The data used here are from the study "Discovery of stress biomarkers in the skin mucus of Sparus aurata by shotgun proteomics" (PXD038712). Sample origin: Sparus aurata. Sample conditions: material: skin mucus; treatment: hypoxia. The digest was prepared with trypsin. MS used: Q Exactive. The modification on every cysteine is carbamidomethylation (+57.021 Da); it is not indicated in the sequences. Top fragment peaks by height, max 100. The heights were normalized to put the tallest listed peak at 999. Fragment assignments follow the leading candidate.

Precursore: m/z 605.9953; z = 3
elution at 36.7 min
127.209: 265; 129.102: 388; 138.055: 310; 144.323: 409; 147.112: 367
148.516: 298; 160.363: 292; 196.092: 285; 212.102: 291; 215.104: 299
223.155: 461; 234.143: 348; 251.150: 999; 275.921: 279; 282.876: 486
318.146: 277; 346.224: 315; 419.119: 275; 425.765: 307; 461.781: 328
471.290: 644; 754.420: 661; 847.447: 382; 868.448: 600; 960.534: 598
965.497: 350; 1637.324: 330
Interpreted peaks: y(1) +K 147.11, y(4) +PNI 471.29, y(8) 868.45, y(9) +P 965.50, b(6) 754.42, y(1)-H2O 129.10
Best match: IELQRNPPPNADPNIK (good, 90%)
PTMs: none
Molecular formula: C79H130N24O25
Calculated monoisotopic mass: 1814.9639 Da
Error: +0.1 ppm
Matched intensity: 28%
Cleavages seen: 5 of 15
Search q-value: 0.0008
Taxon: Sparus aurata